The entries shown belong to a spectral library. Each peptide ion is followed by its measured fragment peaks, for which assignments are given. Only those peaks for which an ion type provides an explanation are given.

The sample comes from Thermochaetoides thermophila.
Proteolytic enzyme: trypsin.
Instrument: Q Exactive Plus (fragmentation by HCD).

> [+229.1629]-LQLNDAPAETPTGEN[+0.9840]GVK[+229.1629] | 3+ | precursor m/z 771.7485
[141.102,5] "int(AP-CO)";
[169.097,14] "int(AP)";
[171.113,5] "int(TP-CO)";
[199.107,6] "int(TP)";
[230.170,13] "cleaved tag";
[298.139,21] "int(PAE)";
[315.259,3] "a1";
[343.253,9] "b1";
[376.275,29] "y1";
[385.171,6] "int(PTGE)";
[399.186,8] "int(PAET)";
[471.312,11] "b2";
[475.343,8] "y2";
[500.199,4] "int(PTGEN[+0.9840])";
[507.276,3] "y8-H2O++";
[516.281,23] "y8++";
[532.365,40] "y3";
[566.806,5] "y9++";
[584.396,9] "b3";
[647.392,28] "y4";
[698.438,7] "b4";
[776.436,9] "y5";
[813.466,65] "b5";
[833.456,25] "y6";
[856.511,5] "a6";
[867.482,3] "b6-NH3";
[884.503,100] "b6";
[934.502,17] "y7";
[1013.546,8] "y8-H2O";
[1031.556,59] "y8";
[1052.592,13] "b8";
[1132.604,7] "y9";
[1153.642,3] "a9";
[1181.635,17] "b9";
[1264.672,5] "b10-H2O";
[1282.682,16] "b10"
Assignment confidence: 99%